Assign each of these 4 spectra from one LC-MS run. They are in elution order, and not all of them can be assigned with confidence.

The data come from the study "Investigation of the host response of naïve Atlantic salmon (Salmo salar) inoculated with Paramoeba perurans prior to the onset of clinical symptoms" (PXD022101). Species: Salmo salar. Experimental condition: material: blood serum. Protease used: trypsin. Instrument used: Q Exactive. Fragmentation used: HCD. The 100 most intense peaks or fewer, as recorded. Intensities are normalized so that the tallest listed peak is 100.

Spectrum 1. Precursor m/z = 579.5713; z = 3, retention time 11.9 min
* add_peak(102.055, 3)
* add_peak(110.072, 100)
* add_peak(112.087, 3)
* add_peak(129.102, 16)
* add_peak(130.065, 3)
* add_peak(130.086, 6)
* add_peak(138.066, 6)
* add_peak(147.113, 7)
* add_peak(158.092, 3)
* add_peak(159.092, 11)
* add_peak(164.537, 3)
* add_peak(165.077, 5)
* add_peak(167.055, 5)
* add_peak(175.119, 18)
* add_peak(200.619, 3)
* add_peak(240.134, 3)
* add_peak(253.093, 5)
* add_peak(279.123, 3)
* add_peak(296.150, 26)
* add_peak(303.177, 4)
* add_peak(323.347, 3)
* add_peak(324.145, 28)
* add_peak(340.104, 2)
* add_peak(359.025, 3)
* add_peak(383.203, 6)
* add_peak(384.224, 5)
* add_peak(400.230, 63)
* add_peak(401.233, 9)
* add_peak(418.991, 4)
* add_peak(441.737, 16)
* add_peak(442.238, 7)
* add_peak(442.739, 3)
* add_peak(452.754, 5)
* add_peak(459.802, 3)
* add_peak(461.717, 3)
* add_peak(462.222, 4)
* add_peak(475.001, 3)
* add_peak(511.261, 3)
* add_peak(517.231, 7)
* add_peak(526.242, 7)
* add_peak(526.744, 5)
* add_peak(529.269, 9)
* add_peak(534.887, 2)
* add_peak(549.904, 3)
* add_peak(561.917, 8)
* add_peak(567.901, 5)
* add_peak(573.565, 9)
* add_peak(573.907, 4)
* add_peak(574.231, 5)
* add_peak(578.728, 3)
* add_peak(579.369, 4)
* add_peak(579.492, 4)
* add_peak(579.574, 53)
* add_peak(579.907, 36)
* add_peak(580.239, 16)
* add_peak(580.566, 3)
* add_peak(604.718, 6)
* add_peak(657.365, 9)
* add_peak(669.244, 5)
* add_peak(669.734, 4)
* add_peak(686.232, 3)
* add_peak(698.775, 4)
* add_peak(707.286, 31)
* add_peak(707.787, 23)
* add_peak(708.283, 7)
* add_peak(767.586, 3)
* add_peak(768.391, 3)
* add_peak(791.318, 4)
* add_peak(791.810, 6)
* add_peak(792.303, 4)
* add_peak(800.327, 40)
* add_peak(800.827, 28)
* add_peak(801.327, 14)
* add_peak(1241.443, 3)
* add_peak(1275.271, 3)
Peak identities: 175.12 y1, 303.18 y3, 400.23 y4, 200.62 y4^2, 529.27 y5, 657.37 y6, 461.72 y8^2, 526.24 y9^2, 707.29 y12^2, 800.33 y13^2, 324.15 b2, 686.23 b5, 604.72 b9^2, 669.24 b10^2, 158.09 y1-NH3, 383.20 y4-NH3, 511.26 y5-H2O, 517.23 y9-H2O^2, 698.78 y12-NH3^2, 791.32 y13-H2O^2, 791.81 y13-NH3^2, 296.15 a2, 573.57 precursor-H2O^3, 579.57 precursor^3, 102.06 imm(E), 110.07 imm(H), 112.09 imm(R-NH3), 159.09 imm(W), 401.23 y4 iso1, 462.22 y8^2 iso1, 526.74 y9^2 iso1, 579.91 precursor^3 iso1, 580.24 precursor^3 iso2, 707.79 y12^2 iso1, 708.28 y12^2 iso2, 800.83 y13^2 iso1, 801.33 y13^2 iso2
Best candidate: HWSC[Carbamidomethyl]DENEKEPGAR, carrying a sodium ion in place of a proton (+21.982 Da) at an undetermined site
How sure: highly likely, 90%
Other possibilities: none
Taxon: Salmo salar
Precursor neutral mass: 1735.692 Da

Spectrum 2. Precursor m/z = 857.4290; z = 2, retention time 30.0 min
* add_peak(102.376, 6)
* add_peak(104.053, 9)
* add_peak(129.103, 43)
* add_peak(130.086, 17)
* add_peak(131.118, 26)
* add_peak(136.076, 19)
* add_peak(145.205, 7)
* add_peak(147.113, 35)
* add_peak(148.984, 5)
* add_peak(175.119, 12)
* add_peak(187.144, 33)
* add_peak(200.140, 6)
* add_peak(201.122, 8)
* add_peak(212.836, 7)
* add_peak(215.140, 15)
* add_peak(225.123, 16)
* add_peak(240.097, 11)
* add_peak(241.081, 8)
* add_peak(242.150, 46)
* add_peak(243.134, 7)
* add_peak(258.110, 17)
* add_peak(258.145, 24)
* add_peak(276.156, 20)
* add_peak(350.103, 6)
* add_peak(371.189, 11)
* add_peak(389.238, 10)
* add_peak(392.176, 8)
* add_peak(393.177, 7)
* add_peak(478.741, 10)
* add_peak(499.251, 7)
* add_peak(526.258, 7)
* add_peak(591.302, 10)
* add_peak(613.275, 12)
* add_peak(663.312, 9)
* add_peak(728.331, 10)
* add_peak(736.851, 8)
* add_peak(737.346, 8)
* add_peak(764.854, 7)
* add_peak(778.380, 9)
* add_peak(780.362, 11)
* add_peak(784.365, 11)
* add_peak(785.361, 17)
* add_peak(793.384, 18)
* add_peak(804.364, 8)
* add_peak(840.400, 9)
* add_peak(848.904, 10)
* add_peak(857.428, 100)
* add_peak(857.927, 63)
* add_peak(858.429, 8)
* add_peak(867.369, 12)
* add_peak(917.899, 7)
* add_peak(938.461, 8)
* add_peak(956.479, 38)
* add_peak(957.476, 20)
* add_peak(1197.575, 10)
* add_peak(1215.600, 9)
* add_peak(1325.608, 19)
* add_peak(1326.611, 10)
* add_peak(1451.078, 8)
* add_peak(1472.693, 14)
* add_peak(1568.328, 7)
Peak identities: 147.11 y1, 276.16 y2, 389.24 y3, 526.26 y4, 613.28 y5, 956.48 y8, 478.74 y8^2, 1215.60 y10, 1472.69 y12, 736.85 y12^2, 242.15 b2, 371.19 b3, 499.25 b4, 1325.61 b11, 663.31 b11^2, 784.37 b13^2, 129.10 y1-H2O, 130.09 y1-NH3, 258.15 y2-H2O, 938.46 y8-H2O, 1197.58 y10-H2O, 728.33 y12-NH3^2, 225.12 b2-NH3, 848.90 precursor-NH3^2, 857.43 precursor^2, 215.14 IE-CO internal, 240.10 QE-H2O internal, 243.13 IE internal, 258.11 QE internal, 104.05 imm(M), 737.35 y12^2 iso1, 857.93 precursor^2 iso1, 858.43 precursor^2 iso2, 957.48 y8 iso1, 1326.61 b11 iso1
Best candidate: IQEQMKPFVSDIEK, carrying a sodium ion in place of a proton (+21.982 Da) at an undetermined site
How sure: highly likely, 90%
Other possibilities: none
Taxon: Salmo salar
Precursor neutral mass: 1712.843 Da

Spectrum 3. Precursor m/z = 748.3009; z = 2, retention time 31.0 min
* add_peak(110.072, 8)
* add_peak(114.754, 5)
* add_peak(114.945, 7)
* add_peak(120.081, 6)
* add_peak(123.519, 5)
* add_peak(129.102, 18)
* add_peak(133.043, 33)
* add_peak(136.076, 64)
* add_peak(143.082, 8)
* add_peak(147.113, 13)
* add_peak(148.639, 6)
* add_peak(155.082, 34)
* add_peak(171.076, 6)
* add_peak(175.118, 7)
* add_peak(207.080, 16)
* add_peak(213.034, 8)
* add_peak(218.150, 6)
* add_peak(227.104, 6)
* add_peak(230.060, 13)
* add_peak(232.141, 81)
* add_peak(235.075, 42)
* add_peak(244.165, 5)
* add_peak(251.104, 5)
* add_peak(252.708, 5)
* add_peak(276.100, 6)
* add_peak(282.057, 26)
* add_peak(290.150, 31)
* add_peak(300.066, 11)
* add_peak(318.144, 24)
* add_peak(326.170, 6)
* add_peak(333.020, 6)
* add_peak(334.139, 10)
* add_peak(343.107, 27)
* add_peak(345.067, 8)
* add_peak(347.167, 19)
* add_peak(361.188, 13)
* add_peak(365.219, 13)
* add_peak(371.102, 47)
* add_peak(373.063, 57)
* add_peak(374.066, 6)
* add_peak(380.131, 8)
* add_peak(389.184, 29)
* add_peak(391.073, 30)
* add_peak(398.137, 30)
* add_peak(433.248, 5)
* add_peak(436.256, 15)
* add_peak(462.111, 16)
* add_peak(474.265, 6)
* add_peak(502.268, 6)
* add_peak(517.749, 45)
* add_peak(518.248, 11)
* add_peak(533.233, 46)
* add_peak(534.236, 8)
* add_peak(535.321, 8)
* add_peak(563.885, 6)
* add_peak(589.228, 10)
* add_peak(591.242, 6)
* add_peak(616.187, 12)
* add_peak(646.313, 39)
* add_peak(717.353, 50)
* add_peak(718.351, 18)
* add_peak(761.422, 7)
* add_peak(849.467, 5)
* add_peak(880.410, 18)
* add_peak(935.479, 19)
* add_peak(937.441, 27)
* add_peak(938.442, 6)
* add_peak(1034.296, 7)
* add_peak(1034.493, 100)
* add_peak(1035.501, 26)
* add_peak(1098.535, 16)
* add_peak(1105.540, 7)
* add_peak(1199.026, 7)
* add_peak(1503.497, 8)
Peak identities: 175.12 y1, 232.14 y2, 347.17 y3, 533.23 y5, 646.31 y6, 717.35 y7, 880.41 y8, 937.44 y9, 1034.49 y10, 517.75 y10^2, 1105.54 y11, 391.07 b3, 462.11 b4, 616.19 b6, 213.03 b2-H2O, 373.06 b3-H2O, 155.08 PG internal, 318.14 PGY internal, 389.18 APGY internal, 502.27 PGYAL internal, 133.04 imm(C(cam)), 136.08 imm(Y), 374.07 b3-H2O iso1, 518.25 y10^2 iso1, 534.24 y5 iso1, 718.35 y7 iso1, 938.44 y9 iso1, 1035.50 y10 iso1
Best candidate: C[Pyro-carbamidomethyl]SC[Carbamidomethyl]APGYALGEDGR
How sure: more likely than not, 75%
Other possibilities: none
Precursor neutral mass: 1494.587 Da

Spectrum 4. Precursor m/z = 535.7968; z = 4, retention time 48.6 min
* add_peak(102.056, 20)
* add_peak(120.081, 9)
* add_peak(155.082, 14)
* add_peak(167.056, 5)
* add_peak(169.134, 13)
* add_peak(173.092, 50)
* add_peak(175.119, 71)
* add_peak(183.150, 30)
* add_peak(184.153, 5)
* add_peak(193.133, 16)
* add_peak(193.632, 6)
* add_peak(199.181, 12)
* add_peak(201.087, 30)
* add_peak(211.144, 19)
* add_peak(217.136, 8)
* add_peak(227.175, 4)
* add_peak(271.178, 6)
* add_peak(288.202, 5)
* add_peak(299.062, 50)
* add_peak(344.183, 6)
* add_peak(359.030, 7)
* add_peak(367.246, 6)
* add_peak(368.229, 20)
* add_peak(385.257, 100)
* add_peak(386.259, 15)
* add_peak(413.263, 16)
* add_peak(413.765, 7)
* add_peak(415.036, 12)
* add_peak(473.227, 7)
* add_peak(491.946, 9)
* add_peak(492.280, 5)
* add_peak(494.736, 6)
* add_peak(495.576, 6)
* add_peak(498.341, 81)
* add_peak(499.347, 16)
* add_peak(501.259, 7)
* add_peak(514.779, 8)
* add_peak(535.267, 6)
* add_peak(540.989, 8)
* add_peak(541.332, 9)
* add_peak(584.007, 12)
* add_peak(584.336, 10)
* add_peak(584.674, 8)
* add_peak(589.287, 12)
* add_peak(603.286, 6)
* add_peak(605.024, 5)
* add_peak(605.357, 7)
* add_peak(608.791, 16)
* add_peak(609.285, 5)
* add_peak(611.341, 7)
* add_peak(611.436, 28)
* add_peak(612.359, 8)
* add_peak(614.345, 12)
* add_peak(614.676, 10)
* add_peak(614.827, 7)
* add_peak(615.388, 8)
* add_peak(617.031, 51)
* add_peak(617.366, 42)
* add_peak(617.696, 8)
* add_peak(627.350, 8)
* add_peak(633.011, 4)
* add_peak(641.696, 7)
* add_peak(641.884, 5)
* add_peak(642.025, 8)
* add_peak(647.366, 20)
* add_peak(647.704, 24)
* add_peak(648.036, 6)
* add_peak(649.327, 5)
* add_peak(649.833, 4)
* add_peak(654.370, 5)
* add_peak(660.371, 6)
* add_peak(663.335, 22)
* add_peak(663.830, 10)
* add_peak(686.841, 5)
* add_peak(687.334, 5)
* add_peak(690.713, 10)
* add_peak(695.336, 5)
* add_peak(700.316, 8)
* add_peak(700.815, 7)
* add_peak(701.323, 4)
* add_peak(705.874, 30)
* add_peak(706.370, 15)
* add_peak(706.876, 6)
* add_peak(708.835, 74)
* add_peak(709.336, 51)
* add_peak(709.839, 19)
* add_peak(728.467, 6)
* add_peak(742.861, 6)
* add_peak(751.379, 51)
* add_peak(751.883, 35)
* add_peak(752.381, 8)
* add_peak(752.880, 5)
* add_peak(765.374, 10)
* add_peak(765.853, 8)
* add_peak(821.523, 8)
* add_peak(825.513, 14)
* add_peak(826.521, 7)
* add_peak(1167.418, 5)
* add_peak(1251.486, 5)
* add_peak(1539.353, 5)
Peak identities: 175.12 y1, 288.20 y2, 385.26 y3, 193.13 y3^2, 498.34 y4, 614.35 y15^3, 647.37 y16^3, 201.09 b2, 603.29 b10^2, 708.84 b12^2, 765.37 b13^2, 271.18 y2-NH3, 367.25 y3-H2O, 368.23 y3-NH3, 821.52 y7-NH3, 700.32 b12-NH3^2, 173.09 a2, 183.15 PL-CO internal, 199.18 II-CO internal, 211.14 PL internal, 227.18 II internal, 102.06 imm(E), 184.15 PL-CO internal iso1, 193.63 y3^2 iso1, 386.26 y3 iso1, 499.35 y4 iso1, 614.68 y15^3 iso1, 647.70 y16^3 iso1, 648.04 y16^3 iso2, 700.82 b12-NH3^2 iso1, 701.32 b12-NH3^2 iso2, 709.34 b12^2 iso1, 709.84 b12^2 iso2
Best candidate: AEVELC[Carbamidomethyl]RPLVPNIIIPIR with a calcium ion in place of two protons (+37.947 Da) (unlocalised)
How sure: highly likely, 90%
Other possibilities: none
Taxon: Salmo salar
Precursor neutral mass: 2139.158 Da